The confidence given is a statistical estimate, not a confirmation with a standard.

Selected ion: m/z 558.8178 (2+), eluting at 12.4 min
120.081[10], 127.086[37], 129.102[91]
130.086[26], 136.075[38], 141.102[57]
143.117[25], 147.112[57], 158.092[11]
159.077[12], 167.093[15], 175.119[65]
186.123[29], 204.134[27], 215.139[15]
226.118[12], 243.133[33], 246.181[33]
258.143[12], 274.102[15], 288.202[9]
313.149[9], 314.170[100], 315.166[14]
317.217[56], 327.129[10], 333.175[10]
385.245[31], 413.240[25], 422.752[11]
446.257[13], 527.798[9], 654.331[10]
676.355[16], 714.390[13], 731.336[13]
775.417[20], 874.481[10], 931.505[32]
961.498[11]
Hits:
1. (+57.02)-KGVVTLEEGK | 0.80
2. K(+57.02)GVVTLEEGK | 0.05
Localization is not certain.
Precursor neutral mass: 1115.621 Da
Assigned peaks (best match): 129.102 is y1-H2O; 130.086 is y1-NH3; 147.112 is y1; 186.123 is b1; 204.134 is y2; 226.118 is b2-NH3; 315.166 is y3-H2O; 333.175 is y3; 676.355 is y6; 775.417 is y7; 874.481 is y8; 931.505 is y9

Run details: The sample was prepared from Arabidopsis thaliana. Sample details: material: anthers; time: flower stage 12-15; extract: immunoprecipitate. Digested with trypsin. Acquired on LTQ with HCD.